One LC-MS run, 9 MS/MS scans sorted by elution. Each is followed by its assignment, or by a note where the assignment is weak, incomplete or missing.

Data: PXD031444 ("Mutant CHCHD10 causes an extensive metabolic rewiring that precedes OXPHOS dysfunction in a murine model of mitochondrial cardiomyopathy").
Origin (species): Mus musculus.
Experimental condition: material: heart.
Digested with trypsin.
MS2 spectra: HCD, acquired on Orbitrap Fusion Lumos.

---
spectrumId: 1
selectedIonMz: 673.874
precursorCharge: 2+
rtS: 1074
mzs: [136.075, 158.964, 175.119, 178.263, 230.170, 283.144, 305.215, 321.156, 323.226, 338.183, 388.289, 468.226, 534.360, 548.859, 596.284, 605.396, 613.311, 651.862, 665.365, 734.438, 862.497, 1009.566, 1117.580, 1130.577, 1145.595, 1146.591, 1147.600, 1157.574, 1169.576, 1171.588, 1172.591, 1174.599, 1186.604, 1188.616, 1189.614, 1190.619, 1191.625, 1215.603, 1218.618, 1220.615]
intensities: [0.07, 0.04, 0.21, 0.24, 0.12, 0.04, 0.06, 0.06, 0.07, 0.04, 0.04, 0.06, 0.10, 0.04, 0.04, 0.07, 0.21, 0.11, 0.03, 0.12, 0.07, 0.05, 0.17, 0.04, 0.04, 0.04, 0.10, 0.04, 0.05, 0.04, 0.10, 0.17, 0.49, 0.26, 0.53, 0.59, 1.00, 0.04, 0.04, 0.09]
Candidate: TK[TMTpro]AEQFYR
Est. probability: 99%
Modifications: a TMTpro tag on K2
Molecular formula: C55[13C]7H96N14[15N]2O17
Calculated mass: 1345.7315 Da
Explained intensity: 21%
Protein match: 2-oxoglutarate dehydrogenase-like, mitochondrial (Ogdhl, E9Q7L0)
Matched peaks: y4+ 613.311, y1+ 175.119, b4+ 734.438, b2+ 534.360, immonium Y 136.075, b5+ 862.497, b3+ 605.396, y2-NH3+ 321.156, y3-NH3+ 468.226, intact tag 305.215, b6+ 1009.566, y2+ 338.183, y4-NH3+ 596.284, prec-NH3++ 665.365

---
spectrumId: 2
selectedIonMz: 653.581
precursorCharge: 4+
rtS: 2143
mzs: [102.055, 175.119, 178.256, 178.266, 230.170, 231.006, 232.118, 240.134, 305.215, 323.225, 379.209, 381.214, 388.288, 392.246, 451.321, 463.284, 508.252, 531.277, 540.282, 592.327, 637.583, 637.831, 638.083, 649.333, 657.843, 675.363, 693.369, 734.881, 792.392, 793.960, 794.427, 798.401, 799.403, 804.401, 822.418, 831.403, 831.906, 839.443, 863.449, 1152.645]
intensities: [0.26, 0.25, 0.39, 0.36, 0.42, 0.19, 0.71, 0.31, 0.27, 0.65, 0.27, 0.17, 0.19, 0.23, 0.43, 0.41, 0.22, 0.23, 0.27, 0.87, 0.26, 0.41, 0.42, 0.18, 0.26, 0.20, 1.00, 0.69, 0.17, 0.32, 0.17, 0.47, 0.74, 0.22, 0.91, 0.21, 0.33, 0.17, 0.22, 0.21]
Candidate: SAETEK[TMTpro]EM[Oxidation]ANMK[TMTpro]EEFGR
Est. probability: 90%
Modifications: a TMTpro tag on K6, oxidation on M8 and a TMTpro tag on K12
Molecular formula: C97[13C]14H181N25[15N]4O38S2
Calculated mass: 2610.2915 Da
Explained intensity: 37%
Protein match: Myosin-6 (Myh6, Q02566)
Matched peaks: y9++ 693.369, y11-CH4SO++ 799.403, prec-CH4SO++++ 2nd isotope 638.083, prec-CH4SO++++ isotope 637.831, y11++ isotope 831.906, y3+ 379.209, b7++ 540.282, intact tag 305.215, prec-CH4SO++++ 637.583, y8++ 657.843, immonium E 102.055, y1+ 175.119, b7-H2O++ 531.277, y4+ 508.252, y11++ 831.403

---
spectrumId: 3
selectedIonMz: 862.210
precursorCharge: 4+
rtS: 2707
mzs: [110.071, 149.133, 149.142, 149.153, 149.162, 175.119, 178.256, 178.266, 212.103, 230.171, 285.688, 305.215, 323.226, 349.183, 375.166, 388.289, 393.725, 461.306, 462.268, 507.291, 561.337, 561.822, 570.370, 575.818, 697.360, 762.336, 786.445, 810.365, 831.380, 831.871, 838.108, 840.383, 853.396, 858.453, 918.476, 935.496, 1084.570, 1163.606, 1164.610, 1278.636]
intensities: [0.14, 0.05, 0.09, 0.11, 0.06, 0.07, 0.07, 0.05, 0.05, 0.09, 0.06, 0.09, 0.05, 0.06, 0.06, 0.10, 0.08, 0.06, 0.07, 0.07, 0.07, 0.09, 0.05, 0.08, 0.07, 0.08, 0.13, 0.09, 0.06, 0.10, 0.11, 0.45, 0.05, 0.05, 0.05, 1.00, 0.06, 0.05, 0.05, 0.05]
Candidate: HK[TMTpro]TDLNHENLK[TMTpro]GGDDLDPNYVLSSR
Est. probability: 99%
Modifications: a TMTpro tag on K2 and a TMTpro tag on K11
Molecular formula: C136[13C]14H239N39[15N]4O49
Calculated mass: 3444.7883 Da
Explained intensity: 56%
Protein match: Creatine kinase M-type (Ckm, P07310)
Matched peaks: y8+ 935.496, immonium H 110.071, b4+ 786.445, intact tag 305.215, b4++ 393.725, b7++ 575.818, b9++ 697.360, y4+ 462.268, y5+ 561.337, b6++ 507.291, y1+ 175.119, PNY internal 375.166, b2++ 285.688, y3+ 349.183, y11+ 1278.636, y8-NH3+ 918.476, b2+ 570.370, PN internal 212.103, y10+ isotope 1164.610, y10+ 1163.606

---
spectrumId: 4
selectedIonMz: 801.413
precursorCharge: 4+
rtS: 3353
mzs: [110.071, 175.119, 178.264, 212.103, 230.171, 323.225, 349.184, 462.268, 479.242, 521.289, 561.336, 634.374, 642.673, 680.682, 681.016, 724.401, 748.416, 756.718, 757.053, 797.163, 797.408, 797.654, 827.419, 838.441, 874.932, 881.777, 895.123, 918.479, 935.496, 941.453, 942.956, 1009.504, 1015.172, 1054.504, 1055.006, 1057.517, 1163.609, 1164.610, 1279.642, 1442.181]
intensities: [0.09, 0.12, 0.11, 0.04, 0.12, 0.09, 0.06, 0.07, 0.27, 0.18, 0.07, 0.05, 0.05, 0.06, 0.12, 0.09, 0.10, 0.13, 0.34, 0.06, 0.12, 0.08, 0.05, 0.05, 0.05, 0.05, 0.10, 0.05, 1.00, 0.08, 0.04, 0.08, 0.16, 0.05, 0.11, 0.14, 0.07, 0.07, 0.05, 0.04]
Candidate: [TMTpro]-TDLNHENLK[TMTpro]GGDDLDPNYVLSSR with a sodium ion in place of a proton (+21.982 Da); the site is not settled
Est. probability: 90%
Protein match: Creatine kinase M-type (Ckm, P07310)
Matched peaks: y8+ 935.496, b15+++ isotope 757.053, b2+ 521.289, b15+++ 756.718, prec-NH3++++ isotope 797.408, b13+++ isotope 681.016, y1+ 175.119, b4+ 748.416, immonium H 110.071, y6+ 724.401, prec-NH3++++ 2nd isotope 797.654, y4+ 462.268, y10+ isotope 1164.610, y5+ 561.336, y10+ 1163.609, prec-NH3++++ 797.163, b13+++ 680.682, y3+ 349.184, y7+ 838.441, b3+ 634.374, PN internal 212.103

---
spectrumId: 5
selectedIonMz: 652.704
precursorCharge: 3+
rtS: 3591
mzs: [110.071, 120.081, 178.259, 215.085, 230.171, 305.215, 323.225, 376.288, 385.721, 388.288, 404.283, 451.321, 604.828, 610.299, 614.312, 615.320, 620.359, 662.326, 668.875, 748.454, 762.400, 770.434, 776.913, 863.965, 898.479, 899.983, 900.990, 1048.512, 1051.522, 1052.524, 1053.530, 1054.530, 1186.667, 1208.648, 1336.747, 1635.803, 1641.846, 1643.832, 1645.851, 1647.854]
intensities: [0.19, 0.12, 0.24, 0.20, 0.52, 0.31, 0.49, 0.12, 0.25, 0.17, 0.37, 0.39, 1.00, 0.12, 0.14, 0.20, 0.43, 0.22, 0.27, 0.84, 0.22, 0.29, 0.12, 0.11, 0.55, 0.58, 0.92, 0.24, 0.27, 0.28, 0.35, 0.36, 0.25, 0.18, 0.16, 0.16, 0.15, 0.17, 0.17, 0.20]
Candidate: [TMTpro]-VSEPVAALDPAEK[TMTpro] with a sodium ion in place of a proton (+21.982 Da); the site is not settled
Est. probability: 40%
Matched peaks: y4+ 748.454, b3+ 620.359, y1+ 451.321, b1+ 404.283, intact tag 305.215, y10++ 668.875, b9+ 1208.648, y10+ 1336.747, y12++ 776.913, a1+ 376.288

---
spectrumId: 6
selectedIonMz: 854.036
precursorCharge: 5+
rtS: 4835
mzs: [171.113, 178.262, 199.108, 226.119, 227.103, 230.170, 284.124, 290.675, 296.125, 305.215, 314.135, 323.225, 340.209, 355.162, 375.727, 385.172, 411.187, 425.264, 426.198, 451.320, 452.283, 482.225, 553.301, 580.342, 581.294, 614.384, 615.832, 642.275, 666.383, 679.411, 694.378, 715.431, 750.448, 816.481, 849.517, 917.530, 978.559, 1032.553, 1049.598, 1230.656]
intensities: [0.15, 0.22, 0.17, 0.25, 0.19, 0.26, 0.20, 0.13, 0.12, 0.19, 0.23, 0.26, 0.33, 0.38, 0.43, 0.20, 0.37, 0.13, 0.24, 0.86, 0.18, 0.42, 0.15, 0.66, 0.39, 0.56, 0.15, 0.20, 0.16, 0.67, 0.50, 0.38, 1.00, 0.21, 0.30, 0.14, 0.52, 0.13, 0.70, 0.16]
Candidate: [TMTpro]-FQVAVEAPPTDAVLPQEAPADTQ[Deamidated]EPEPTDTTTYK[TMTpro]
Est. probability: 35%
Could also be: [TMTpro]-FQVAVEAPPTDAVLPQ[Deamidated]EAPADTQEPEPTDTTTYK[TMTpro] (confidence 30%); [TMTpro]-FQVAVEAPPTDAVLPQEAPADTQEPEPTDTTTYK[TMTpro] selected as M+1 (confidence 25%)
Either deamidation, or the instrument picked a heavier isotope.
Protein match: NADH dehydrogenase (Ubiquinone) flavoprotein 3 (Ndufv3, Q91WP8)
Matched peaks for the first candidate: b4+ 750.448, y1+ 451.320, b7+ 1049.598, b3+ 679.411, b2+ 580.342, y2+ 614.384, b6+ 978.559, PPTDA internal 482.225, PPTDAV internal 581.294, y3+ 715.431, PQE internal 355.162, PPTD internal 411.187, b5+ 849.517, PQ internal 226.119, PQEA internal 426.198, PTD internal 314.135, y4+ 816.481, PTDA internal 385.172, PAD internal 284.124, EP internal 227.103, intact tag 305.215, b1+ 452.283, PT internal 199.108, y8+ 1230.656, y8++ 615.832, VA internal 171.113, y5+ 917.530, y6+ 1032.553, PTD-H2O internal 296.125

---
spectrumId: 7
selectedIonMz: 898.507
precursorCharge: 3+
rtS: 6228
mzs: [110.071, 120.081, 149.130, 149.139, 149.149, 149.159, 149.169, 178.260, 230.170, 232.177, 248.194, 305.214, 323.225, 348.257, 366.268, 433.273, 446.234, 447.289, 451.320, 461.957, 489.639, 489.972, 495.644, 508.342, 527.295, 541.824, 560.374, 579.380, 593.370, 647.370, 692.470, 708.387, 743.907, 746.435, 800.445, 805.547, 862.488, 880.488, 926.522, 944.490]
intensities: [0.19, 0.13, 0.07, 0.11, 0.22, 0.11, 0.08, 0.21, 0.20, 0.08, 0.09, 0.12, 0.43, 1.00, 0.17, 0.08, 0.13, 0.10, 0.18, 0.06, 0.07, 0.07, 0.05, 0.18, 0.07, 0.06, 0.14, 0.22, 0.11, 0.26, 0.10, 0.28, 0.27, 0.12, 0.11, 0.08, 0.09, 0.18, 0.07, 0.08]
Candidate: [TMTpro]-SK[TMTpro]EEAFDAIC[Carbamidomethyl]QLIAGK[TMTpro] selected as M+1
Est. probability: 60%
Could also be: [TMTpro]-SK[TMTpro]EEAFDAIC[Carbamidomethyl]Q[Deamidated]LIAGK[TMTpro] (confidence 30%)
Either deamidation, or the instrument picked a heavier isotope.
Protein match: Tubulin polymerization-promoting protein family member 3 (Tppp3, Q9CRB6)
Matched peaks for the first candidate: b7++ 708.387, b8++ 743.907, y3+ 579.380, y2+ 508.342, y1+ 451.320, immonium F 120.081, intact tag 305.214, b9++ 800.445, y4+ 692.470, y5+ 805.547, b11++ 944.490, b4++ 541.824

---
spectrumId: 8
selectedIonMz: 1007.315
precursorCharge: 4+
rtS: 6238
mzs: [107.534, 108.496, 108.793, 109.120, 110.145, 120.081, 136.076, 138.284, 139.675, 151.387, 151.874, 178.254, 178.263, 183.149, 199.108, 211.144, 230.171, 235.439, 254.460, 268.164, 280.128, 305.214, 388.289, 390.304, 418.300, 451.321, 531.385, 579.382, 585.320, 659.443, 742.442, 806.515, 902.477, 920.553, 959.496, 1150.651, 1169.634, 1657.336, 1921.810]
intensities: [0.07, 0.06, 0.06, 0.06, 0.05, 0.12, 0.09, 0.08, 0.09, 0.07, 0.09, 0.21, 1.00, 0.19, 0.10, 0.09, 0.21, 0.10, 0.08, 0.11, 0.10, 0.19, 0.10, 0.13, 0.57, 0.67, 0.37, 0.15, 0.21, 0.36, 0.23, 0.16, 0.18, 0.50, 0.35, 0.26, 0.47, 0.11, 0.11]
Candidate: [TMTpro]-IIQFNPGPDK[TMTpro]YFTLGLPTGSTPLGC[Carbamidomethyl]YQK[TMTpro] selected as M+1
Est. probability: 90%
Modifications: a TMTpro tag on the N-terminus, a TMTpro tag on K10, carbamidomethylation on C25 and a TMTpro tag on K28
Molecular formula: C168[13C]21H293N37[15N]6O50S
Calculated mass: 4024.1954 Da
Explained intensity: 68%
Protein match: Glucosamine-6-phosphate deaminase 1 (Gnpda1, O88958)
Matched peaks: y1+ 451.321, b1+ 418.300, b5+ 920.553, y7+ 1169.634, b2+ 531.385, b3+ 659.443, y5+ 959.496, b15++ 1150.651, y3+ 742.442, y7++ 585.320, intact tag 305.214, LP-CO internal 183.149, y4+ 902.477, b4+ 806.515, y2+ 579.382, a1+ 390.304, immonium F 120.081, GLP internal 268.164, PT internal 199.108, LP internal 211.144, immonium Y 136.076

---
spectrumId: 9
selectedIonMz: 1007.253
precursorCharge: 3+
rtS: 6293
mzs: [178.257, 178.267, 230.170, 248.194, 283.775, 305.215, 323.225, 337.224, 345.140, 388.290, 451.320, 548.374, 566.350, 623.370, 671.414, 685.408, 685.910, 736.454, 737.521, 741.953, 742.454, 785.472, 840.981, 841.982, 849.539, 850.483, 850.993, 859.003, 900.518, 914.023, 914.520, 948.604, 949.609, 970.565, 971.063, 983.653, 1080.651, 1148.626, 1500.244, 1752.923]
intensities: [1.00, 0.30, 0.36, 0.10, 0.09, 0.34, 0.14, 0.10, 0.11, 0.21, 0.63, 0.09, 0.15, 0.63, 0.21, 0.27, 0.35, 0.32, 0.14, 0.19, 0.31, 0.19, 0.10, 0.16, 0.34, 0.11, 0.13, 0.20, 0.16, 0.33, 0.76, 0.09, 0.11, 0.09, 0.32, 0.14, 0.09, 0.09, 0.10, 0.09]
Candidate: [TMTpro]-K[TMTpro]FVGGSGQISEQIMVLLGDK[TMTpro] selected as M+1
Est. probability: 65%
Could also be: [TMTpro]-K[TMTpro]FVGGSGQISEQ[Deamidated]IMVLLGDK[TMTpro] (confidence 10%)
Matched peaks for the first candidate: b12++ isotope 914.520, y3+ 623.370, y1+ 451.320, b8++ isotope 685.910, intact tag 305.215, y5+ 849.539, b12++ 914.023, y4+ 736.454, b13++ isotope 971.063, b9++ isotope 742.454, b8++ 685.408, b9++ 741.953, b10++ 785.472, y2+ 566.350, b3+ 983.653, b1+ 737.521, SEQ internal 345.140, y6+ isotope 949.609, b11-H2O++ 840.981, b13++ 970.565, y6+ 948.604